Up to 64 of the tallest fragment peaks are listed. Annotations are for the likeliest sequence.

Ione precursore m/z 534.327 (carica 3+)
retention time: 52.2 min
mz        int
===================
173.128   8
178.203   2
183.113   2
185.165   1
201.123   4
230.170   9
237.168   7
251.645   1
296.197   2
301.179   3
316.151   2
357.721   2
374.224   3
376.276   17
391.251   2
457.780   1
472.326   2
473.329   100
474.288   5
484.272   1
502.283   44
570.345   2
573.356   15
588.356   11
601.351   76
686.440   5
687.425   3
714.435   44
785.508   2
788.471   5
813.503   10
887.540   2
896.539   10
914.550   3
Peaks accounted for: y1+ at 376.28, y2+ at 473.33, y2++ at 237.17, y3+ at 588.36, y4+ at 687.43, y5+ at 788.47, y6+ at 887.54, b2+ at 374.22, b3+ at 502.28, b4+ at 601.35, b5+ at 714.44, b6+ at 813.50, b7+ at 914.55, y3-H2O+ at 570.35, b3-H2O+ at 484.27, b7-H2O+ at 896.54, a3+ at 474.29, a4+ at 573.36, a5+ at 686.44, a6+ at 785.51, internal VT-CO at 173.13, internal VT-H2O at 183.11, internal VT at 201.12, internal TVD at 316.15, whole tag at 230.17
Candidate peptides: {"(+229.16)-GSQVLVTVDPK(+229.16)": 0.99}
Molecular formula: C66[13C]8H127N15[15N]2O21; Monoisotopic mass: 1599.9602 Da; Explained intensity: 96%; Bond coverage: 9 of 10; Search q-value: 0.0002; Protein match: Pyruvate kinase PKLR (Pklr, P53657); Protein's organism: Mus musculus; Observed mass: 1599.959 Da; Stretches of unproven order: G1-S2

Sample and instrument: The specimen is from Mus musculus. Sample conditions: run type: fraction series; material: liver; genotype: Hlcs floxed; time: 24 h fasted; tmt mix: eGFP-injected control and iCre-injected Hlcs liver knockout; fraction: 5. Protease for the digest: trypsin. Tandem mass spectra were obtained on Orbitrap Fusion Lumos by means of HCD fragmentation.